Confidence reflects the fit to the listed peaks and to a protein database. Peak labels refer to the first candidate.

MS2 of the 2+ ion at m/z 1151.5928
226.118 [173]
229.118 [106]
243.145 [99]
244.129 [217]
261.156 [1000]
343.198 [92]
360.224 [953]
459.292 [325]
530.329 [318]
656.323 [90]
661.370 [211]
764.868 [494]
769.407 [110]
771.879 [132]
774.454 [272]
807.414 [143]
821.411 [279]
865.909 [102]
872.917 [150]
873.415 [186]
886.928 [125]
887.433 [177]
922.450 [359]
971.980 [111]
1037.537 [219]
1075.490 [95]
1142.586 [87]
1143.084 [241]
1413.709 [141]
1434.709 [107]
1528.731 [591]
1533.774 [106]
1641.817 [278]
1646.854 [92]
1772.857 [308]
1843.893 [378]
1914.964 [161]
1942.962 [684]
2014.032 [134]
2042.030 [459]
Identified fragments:
- 229.118: b2
- 243.145: y2-H2O
- 244.129: y2-NH3
- 261.156: y2
- 343.198: y3-NH3
- 360.224: y3
- 459.292: y4
- 530.329: y5
- 656.323: b6
- 661.370: y6
- 764.868: b13²⁺
- 769.407: b7
- 774.454: y7
- 821.411: b14²⁺
- 886.928: b15²⁺
- 887.433: b15²⁺ iso1
- 922.450: b16²⁺
- 971.980: b17²⁺
- 1037.537: y18²⁺
- 1142.586: precursor-H2O²⁺
- 1143.084: precursor-NH3²⁺
- 1413.709: b12
- 1434.709: y12
- 1528.731: b13
- 1533.774: y13
- 1641.817: b14
- 1646.854: y14
- 1772.857: b15
- 1843.893: b16
- 1914.964: a17
- 1942.962: b17
- 2014.032: a18
- 2042.030: b18
Peptide call: VEGQELLVMREEDIMAVVNK
How sure: 0.99
Mods: none
Theoretical neutral mass: 2301.1709 Da
Bond coverage: 11 of 19
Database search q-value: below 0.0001
From protein: Co-chaperonin GroES (groES, Q0KDR8)
Protein's organism: Cupriavidus necator
Order taken from the database: V1-E2, G3-L6, M9-E12, N19-K20

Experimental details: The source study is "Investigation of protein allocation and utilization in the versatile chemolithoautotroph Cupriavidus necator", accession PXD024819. The sample is from Cupriavidus necator H16. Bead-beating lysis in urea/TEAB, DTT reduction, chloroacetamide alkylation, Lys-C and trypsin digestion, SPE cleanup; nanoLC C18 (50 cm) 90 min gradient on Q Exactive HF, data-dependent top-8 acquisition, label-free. Recorded for this sample: strain: H16 (DSM 428); genome: GCA_000009285.2; material: whole cells; setting: chemostat steady state; medium: minimal medium, ammonium limitation (fructose carbon source); dilution rate: 0.20 per hour. The peptides come from proteins digested with trypsin. Mass spectrometer Q Exactive HF, fragmentation HCD.